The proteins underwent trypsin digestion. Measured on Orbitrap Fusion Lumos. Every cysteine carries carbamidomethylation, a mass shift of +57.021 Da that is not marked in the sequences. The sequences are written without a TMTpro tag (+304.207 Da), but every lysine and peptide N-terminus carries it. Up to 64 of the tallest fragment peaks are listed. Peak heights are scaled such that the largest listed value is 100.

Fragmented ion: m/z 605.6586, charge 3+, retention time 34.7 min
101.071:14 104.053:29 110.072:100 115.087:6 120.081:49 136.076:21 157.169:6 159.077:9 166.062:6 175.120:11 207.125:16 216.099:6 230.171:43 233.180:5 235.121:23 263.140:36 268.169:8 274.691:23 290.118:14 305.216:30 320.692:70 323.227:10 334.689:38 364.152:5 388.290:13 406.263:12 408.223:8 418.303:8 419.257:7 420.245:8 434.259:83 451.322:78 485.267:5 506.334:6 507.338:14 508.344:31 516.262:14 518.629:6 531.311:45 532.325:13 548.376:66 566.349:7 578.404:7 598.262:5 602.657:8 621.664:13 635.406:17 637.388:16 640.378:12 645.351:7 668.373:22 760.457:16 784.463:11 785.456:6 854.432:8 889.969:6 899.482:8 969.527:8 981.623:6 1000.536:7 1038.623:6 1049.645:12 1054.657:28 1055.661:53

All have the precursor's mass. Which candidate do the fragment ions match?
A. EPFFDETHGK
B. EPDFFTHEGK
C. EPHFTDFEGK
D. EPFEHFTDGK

EPHFTDFEGK, choice C. b and y ions with a match: 4 for A, 5 for B, 12 for C and 4 for D.

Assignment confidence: 0.99
Assigned peaks:
* 110.072 = immonium H
* 120.081 = immonium F
* 207.125 = int. PH-CO
* 235.121 = int. PH
* 305.216 = cleaved tag
* 334.689 = b3++
* 364.152 = int. FTD
* 406.263 = a1
* 408.223 = b4++
* 434.259 = b1
* 451.322 = y1
* 508.344 = y2
* 516.262 = b6++
* 531.311 = b2
* 598.262 = int. PHFTD
* 637.388 = y3
* 640.378 = a3
* 668.373 = b3
* 784.463 = y4
* 899.482 = y5
* 1000.536 = y6